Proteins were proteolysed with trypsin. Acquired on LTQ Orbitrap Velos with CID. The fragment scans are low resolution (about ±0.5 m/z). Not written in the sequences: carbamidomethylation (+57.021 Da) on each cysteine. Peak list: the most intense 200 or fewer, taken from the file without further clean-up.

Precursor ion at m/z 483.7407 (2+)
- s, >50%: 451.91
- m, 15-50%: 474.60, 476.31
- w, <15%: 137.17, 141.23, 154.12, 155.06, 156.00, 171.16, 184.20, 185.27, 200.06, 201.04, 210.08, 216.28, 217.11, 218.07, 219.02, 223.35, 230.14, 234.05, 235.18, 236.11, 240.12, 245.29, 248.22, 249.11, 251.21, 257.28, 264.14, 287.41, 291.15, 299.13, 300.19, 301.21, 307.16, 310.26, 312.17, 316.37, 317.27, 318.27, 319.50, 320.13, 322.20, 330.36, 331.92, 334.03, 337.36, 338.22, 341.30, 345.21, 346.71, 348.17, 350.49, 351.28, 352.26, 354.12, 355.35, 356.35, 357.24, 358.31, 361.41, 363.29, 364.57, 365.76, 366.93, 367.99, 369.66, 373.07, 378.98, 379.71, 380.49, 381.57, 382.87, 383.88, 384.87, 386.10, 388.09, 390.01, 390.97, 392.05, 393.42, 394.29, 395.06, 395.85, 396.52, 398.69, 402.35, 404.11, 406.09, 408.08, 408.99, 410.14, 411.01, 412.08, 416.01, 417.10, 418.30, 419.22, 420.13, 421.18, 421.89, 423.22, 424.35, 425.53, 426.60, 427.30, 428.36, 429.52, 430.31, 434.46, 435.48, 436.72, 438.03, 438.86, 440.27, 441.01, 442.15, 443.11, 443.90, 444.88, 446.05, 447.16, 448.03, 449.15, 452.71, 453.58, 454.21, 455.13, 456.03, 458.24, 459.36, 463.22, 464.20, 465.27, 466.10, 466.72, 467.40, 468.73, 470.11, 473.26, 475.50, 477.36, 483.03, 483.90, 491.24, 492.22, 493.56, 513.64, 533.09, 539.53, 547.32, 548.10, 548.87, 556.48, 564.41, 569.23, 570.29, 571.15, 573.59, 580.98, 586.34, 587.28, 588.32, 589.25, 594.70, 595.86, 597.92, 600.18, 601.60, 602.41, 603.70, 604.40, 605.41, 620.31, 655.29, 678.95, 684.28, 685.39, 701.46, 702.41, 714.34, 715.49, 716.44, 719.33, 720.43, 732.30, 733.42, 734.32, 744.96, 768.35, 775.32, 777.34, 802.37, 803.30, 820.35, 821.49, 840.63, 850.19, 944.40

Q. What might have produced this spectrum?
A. SM[Oxidation]KQPMTK (prob. 0.99)

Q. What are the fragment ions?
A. 476.31 -> y(4); 604.40 -> y(5); 732.30 -> y(6); 366.93 -> y(6)++; 440.27 -> y(7)++; 235.18 -> b(2); 363.29 -> b(3); 491.24 -> b(4); 719.33 -> b(6); 586.34 -> y(5)-H2O; 587.28 -> y(5)-NH3; 473.26 -> b(4)-H2O; 474.60 -> precursor-H2O++; 477.36 -> y(4) isotope; 492.22 -> b(4) isotope; 605.41 -> y(5) isotope; 720.43 -> b(6) isotope; 733.42 -> y(6) isotope

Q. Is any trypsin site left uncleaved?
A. 1 found, after K3.

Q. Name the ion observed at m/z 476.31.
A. m/z 476.31 is assigned as y(4), that is, the last 4 residues (PMTK), charge 1+.

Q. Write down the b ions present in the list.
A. b2, b3, b4 and b6.